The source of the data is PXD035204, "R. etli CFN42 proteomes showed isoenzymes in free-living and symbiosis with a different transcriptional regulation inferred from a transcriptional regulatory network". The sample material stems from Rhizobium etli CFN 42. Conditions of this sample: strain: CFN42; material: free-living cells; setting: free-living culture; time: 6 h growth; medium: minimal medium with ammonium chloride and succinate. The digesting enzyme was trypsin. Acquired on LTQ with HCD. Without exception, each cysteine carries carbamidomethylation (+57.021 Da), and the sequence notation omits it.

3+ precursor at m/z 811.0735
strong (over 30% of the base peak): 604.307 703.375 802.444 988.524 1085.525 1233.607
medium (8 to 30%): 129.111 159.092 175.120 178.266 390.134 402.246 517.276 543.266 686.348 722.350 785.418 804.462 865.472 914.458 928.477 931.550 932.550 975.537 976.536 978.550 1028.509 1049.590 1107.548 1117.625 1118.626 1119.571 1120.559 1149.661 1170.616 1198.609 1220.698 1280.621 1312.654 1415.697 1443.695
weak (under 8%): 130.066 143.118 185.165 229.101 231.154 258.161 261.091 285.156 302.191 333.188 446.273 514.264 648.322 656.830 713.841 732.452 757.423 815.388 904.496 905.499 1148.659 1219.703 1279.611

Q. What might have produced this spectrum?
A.
- IREDATVENGLNMWVVSDNLR - almost certain

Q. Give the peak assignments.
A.
175.120: y1
402.246: y3
517.276: y4
604.307: y5
703.375: y6
802.444: y7
988.524: y8
1119.571: y9
1233.607: y10
514.264: b4
686.348: b6
785.418: b7
914.458: b8
1028.509: b9
1085.525: b10
543.266: b10^2+
1198.609: b11
1312.654: b12
656.830: b12^2+
1443.695: b13
722.350: b13^2+
815.388: b14^2+
648.322: b12-17^2+
713.841: b13-17^2+
757.423: a7
1170.616: a11
1415.697: a13
285.156: internal-NGL
159.092: immonium W

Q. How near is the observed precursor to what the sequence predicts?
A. Calc. m/z 811.0727, error +1.0 ppm.

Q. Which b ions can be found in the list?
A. b4, b6, b7, b8, b9, b10, b11, b12, b13 and b14.

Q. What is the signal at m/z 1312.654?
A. Identity of m/z 1312.654: b12 - the first 12 residues (IREDATVENGLN), charge 1+.

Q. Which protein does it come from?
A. Aspartate-semialdehyde dehydrogenase (asd, Q2K2U3), residues 297 to 317.